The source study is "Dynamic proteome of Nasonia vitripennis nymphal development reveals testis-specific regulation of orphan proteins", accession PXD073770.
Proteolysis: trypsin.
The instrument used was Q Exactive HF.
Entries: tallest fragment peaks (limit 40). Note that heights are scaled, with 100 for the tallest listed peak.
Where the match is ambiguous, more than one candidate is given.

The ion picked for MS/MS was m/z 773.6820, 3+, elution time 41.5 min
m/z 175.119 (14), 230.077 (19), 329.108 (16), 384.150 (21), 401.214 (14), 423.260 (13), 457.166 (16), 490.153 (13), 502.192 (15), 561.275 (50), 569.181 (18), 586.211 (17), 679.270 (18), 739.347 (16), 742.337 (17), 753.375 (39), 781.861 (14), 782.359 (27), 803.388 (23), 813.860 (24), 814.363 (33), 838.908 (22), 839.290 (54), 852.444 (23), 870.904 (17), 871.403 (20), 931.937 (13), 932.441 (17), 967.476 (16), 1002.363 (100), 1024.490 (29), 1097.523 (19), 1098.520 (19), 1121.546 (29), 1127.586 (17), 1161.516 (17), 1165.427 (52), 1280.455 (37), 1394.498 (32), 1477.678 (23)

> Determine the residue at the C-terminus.
That is lysine (K).

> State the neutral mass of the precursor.
2318.024 Da, obtained as 3 × (m/z − 1.00728).

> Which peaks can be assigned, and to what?
561.275,y10++
753.375,y6
1024.490,y9
1121.546,y10
803.388,y15++
852.444,y7
1477.678,y14
569.181,b5-NH3
932.441,y17++ 13C
586.211,b5
329.108,b3
739.347,y14++
967.476,y8
457.166,b4
423.260,y3
931.937,y17++

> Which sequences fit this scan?
[+42.0106]-GDNQEQKPDSGPGDVNSEYIK
Reliability: secure

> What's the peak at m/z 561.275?
The ion observed at m/z 561.275 is y10++. It represents the last 10 residues (PGDVNSEYIK), charge 2+.

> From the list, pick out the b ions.
b3, b4 and b5.

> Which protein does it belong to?
Small ubiquitin-related modifier (100113962, A0A7M7G8N8), residues 2 to 22.

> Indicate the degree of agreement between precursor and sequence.
By calculation the m/z is 773.6839, which means an error of -2.5 ppm.